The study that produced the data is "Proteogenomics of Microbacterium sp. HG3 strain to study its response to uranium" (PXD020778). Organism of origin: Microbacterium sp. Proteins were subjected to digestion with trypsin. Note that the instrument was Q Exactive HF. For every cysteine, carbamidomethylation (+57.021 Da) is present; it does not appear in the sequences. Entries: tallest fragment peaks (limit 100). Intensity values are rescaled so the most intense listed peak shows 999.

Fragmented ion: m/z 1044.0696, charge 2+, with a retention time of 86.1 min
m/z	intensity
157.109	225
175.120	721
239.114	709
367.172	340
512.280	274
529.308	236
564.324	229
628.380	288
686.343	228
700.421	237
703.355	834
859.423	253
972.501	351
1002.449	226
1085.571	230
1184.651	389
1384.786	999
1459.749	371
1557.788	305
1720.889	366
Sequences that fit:
- RGFNIDSLAVGVTEVPGISR, 0.90
Modified residues: none | Elemental formula: C91H151N27O29 | Calculated mass: 2086.1171 Da | Backbone bonds with an ion: 4 of 19 | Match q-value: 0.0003 | Neutral mass: 2086.125 Da
Fragment assignments:
| m/z | ion |
|---|---|
| 157.109 | y1-H2O+ |
| 175.120 | y1+ |
| 512.280 | y5-NH3+ |
| 529.308 | y5+ |
| 628.380 | y6+ |
| 703.355 | b6+ |
| 1384.786 | y14+ |
| 1459.749 | b14+ |
Probably mixed in: THQYELMVILTPEIDER, charge 2, m/z 1044.03; its peaks: b2+ 239.114, b3+ 367.172, y7+ 859.423, y8+ 972.501, y10+ 1184.651, y14+ 1720.889